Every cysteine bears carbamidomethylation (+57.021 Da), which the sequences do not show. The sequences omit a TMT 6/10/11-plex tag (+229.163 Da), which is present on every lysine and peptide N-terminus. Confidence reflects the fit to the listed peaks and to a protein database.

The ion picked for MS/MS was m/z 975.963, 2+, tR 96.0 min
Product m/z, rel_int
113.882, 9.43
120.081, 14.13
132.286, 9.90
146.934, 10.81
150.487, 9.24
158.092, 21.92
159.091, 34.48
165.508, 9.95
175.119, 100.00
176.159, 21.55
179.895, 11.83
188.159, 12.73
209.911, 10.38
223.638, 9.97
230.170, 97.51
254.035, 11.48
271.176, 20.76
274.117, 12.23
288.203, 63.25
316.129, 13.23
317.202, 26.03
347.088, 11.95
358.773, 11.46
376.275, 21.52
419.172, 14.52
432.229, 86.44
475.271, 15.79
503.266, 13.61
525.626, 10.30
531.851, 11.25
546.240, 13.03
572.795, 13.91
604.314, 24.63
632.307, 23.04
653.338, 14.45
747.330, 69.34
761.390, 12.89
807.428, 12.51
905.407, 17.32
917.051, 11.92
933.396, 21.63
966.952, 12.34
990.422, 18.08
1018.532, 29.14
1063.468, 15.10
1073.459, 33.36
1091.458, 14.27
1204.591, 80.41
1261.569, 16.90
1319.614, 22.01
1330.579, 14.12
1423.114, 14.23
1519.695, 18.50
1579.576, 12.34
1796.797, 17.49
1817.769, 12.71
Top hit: SDAEDGEGTVASWELR
Estimated confidence: firm
Mods: only the fixed ones
Calculated monoisotopic mass: 1949.9170 Da
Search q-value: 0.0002
Residues whose order the peaks leave open: G6-E7, S12-E14
Ion assignments:
m/z 175.119: y1
m/z 230.170: whole tag
m/z 432.229: b2
m/z 1204.591: y11
m/z 747.330: b5
m/z 288.203: y2
m/z 159.091: W immonium
m/z 1073.459: b9-H2O
m/z 1018.532: y9
m/z 317.202: b1
m/z 604.314: a4
m/z 632.307: b4
m/z 1319.614: y12
m/z 158.092: y1-NH3
m/z 933.396: b7
m/z 271.176: y2-NH3
m/z 1519.695: y14
m/z 990.422: b8
m/z 905.407: a7
m/z 1261.569: b11
m/z 475.271: a3
m/z 1063.468: a9
m/z 1091.458: b9
m/z 1330.579: b12-H2O
m/z 503.266: b3
m/z 316.129: int(WE)
m/z 761.390: y6
m/z 966.952: p-H2O++
m/z 274.117: int(SW)

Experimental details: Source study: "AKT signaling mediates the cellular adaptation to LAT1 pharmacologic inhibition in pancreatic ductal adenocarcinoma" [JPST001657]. Sample species: Homo sapiens. The sample: strain: MIA PaCa-2; material: cells. Digestion of the proteins employed trypsin. Measurements were performed with Q Exactive as the instrument.